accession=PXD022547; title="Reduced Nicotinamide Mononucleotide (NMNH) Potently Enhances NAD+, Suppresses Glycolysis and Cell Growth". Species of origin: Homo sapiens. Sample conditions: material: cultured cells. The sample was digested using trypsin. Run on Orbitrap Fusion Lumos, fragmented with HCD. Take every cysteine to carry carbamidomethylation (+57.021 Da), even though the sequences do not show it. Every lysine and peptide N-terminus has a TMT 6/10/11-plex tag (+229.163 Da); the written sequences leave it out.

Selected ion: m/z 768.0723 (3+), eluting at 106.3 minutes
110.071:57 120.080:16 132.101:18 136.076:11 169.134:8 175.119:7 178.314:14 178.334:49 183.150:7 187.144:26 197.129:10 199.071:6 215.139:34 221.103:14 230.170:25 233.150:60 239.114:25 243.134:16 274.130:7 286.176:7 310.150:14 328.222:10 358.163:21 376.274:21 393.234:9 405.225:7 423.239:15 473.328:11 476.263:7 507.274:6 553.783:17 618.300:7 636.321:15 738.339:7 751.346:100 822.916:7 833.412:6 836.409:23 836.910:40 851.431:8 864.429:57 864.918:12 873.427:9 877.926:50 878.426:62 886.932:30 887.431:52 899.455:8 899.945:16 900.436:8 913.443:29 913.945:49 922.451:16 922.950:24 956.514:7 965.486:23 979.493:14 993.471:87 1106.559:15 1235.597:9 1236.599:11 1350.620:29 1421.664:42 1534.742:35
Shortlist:
* YNEDLELEDAIHTAILTL 0.99
Chemical formula: C100[13C]4H165N22[15N]O35
Error: +0.3 ppm
Matched intensity: 76%
Bond coverage: 16 of 17
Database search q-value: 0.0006
From protein: Proteasome subunit alpha type-2 (PSMA2, P25787)
Position in protein: 178-195
Protein's organism: Homo sapiens
Observed mass: 2301.195 Da
Termini: one end was not made by the enzyme
Residues whose order the peaks leave open: none
Peak labels:
132.101	y1
233.150	y2
393.234	b1
507.274	b2
636.321	b3
751.346	b4
864.429	b5
993.471	b6
1106.559	b7
1235.597	b8
1350.620	b9
1421.664	b10
1534.742	b11
836.409	b12²⁺
886.932	b13²⁺
922.451	b14²⁺
215.139	y2-H2O
328.222	y3-H2O
618.300	b3-H2O
877.926	b13-H2O²⁺
878.426	b13-NH3²⁺
913.443	b14-H2O²⁺
913.945	b14-NH3²⁺
221.103	internal HT-H2O
239.114	internal HT
243.134	internal LE
286.176	internal TAI
310.150	internal HTA
358.163	internal EDL
110.071	Imm-H
136.076	Imm-Y
230.170	intact tag
836.910	b12²⁺ iso1
887.431	b13²⁺ iso1
922.950	b14²⁺ iso1
1236.599	b8 iso1